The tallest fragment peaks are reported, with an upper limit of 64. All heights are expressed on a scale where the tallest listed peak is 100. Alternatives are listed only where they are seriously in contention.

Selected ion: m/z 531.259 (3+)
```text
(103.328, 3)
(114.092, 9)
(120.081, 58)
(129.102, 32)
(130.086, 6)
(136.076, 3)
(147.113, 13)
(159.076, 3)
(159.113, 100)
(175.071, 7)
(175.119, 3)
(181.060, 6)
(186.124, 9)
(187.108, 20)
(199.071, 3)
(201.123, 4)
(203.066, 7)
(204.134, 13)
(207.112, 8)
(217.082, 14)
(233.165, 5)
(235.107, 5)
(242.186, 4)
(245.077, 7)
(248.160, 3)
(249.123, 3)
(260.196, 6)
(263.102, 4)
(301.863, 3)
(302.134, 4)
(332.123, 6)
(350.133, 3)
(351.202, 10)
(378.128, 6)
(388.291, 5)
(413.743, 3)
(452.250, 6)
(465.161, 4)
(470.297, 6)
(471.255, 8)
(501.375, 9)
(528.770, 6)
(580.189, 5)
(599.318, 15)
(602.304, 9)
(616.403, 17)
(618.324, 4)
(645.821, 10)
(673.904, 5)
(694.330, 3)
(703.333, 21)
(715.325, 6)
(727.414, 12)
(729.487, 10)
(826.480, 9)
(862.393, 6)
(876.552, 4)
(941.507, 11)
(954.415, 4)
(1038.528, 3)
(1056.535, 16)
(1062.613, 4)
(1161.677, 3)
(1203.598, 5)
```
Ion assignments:
147.113 y1
204.134 y2
351.202 y3
452.250 y4
599.318 y5
727.414 y6
826.480 y7
413.743 y7++
941.507 y8
471.255 y8++
1056.535 y9
528.770 y9++
1203.598 y10
602.304 y10++
645.821 y11++
703.333 y12++
187.108 b2
302.134 b3
129.102 y1-H2O
130.086 y1-NH3
186.124 y2-H2O
1038.528 y9-H2O
694.330 y12-H2O++
159.113 a2
175.071 int DS-CO
203.066 int DS
207.112 int SF-CO
235.107 int SF
249.123 int FT
263.102 int FD
332.123 int DSF-H2O
350.133 int DSF
378.128 int FDD
465.161 int DSFD
120.081 imm(F)
Candidate sequences:
1. SVDSFDDVKFTFGK, probability 99%
Modified residues: none | Molecular formula: C73H106N16O24 | Share of listed intensity explained: 74% | Bonds covered: 12 of 13 | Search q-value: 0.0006 | Observed mass: 1590.755 Da | Termini: one end was not made by the enzyme

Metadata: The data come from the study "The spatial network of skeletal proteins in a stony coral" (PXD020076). The biological material was derived from Stylophora pistillata. Conditions of this sample: material: skeleton (cleaned skeletal powder); treatment: BS3 cross-linking; extract: EDTA-soluble skeletal organic matrix. Proteins were digested with trypsin. Acquisition instrument: Q Exactive HF.